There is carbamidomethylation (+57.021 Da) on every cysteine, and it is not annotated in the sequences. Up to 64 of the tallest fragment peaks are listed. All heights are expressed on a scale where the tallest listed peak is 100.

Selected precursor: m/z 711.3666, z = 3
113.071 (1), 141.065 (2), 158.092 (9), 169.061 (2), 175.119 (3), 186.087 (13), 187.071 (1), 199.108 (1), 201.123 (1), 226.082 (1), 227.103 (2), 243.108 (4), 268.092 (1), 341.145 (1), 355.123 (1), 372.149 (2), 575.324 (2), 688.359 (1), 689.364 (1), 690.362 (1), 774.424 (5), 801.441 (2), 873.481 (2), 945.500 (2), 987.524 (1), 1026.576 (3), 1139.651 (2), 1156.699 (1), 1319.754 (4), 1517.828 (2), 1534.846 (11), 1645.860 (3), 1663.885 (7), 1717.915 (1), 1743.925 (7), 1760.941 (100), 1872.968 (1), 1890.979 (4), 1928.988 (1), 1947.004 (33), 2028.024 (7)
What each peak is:
ion	m/z
a2	158.09
b2-NH3	169.06
y1	175.12
b2	186.09
int GE	187.07
int EP-CO	199.11
b3-NH3	226.08
int EP	227.10
b3	243.11
int PEN	341.15
b4-NH3	355.12
b4	372.15
y6	774.42
y15^2+	945.50
y8-NH3	1026.58
y9	1156.70
y10	1319.75
y12-NH3	1517.83
y12	1534.85
y13	1663.89
y14-NH3	1743.93
y14	1760.94
y15-NH3	1872.97
y16-H2O	1928.99
y16	1947.00
Candidate: NAGEPENTYILRPVFQQR
Chance of being right: 0.99
Modifications: none; Elemental formula: C94H146N28O29; Backbone bonds with an ion: 9 of 17; Measured neutral mass: 2131.078 Da

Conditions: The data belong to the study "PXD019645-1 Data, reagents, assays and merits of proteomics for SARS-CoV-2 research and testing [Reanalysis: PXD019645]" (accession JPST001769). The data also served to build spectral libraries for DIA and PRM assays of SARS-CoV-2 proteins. Digestion: trypsin. The spectra were recorded on Orbitrap Fusion Lumos.